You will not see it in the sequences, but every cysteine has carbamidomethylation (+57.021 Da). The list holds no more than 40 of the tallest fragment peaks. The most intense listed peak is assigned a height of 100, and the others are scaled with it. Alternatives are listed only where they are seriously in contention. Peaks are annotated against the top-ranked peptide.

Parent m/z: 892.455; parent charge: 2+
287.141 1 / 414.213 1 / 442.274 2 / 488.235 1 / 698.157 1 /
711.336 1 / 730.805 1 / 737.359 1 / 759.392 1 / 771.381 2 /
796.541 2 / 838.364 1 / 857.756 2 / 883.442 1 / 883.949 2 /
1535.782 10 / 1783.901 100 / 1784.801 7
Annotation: y4 = 442.274, y16-H2O++ = 759.392, b8 = 771.381, parent-H2O++ = 883.442, parent-NH3++ = 883.949, y16 = 1535.782, parent = 1783.901
Match: TFHTGGVAGGDITQGLPR
Posterior probability: 0.60

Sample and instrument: Proteins were cut into peptides with trypsin.